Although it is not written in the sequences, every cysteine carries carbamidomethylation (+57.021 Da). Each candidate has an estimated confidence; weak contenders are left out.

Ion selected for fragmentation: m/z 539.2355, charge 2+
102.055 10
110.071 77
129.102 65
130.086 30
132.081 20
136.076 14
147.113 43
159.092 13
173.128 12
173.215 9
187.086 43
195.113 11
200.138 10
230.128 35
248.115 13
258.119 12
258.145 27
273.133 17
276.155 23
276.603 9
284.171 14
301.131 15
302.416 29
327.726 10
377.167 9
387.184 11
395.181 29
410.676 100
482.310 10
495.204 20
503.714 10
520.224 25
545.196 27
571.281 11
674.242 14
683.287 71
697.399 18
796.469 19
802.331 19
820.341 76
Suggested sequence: AWHYDEEK (confident, 99%)
Molecular formula: C49H64N12O16
Calculated monoisotopic mass: 1076.4563 Da
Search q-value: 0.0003
From protein: Apolipoprotein B-100 (APOB, P04114)
Protein positions: 1166-1173
Organism: Homo sapiens
Observed mass: 1076.456 Da
Order not shown by the fragments: D5-E6
Peak labels: 102.055 imm E, 110.071 imm H, 129.102 y1-H2O, 130.086 y1-NH3, 136.076 imm Y, 147.113 y1, 159.092 imm W, 230.128 a2, 258.145 y2-H2O, 273.133 internal HY-CO, 276.155 y2, 301.131 internal HY, 377.167 b3-H2O, 387.184 y3-H2O, 395.181 b3, 410.676 y6++, 495.204 y7-NH3++, 503.714 y7++, 520.224 y4, 545.196 internal HYDE, 683.287 y5, 820.341 y6

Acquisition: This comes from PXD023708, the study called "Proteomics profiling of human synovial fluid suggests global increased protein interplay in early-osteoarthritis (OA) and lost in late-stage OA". Species: Homo sapiens. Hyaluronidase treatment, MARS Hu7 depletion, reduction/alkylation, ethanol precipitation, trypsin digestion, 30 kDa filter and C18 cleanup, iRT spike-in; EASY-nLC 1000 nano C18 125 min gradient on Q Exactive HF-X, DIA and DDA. Conditions of this sample: material: synovial fluid; clinical group: knee osteoarthritis. Digestion enzyme: trypsin. Peptides were fragmented with HCD and the spectra were recorded on Q Exactive HF-X.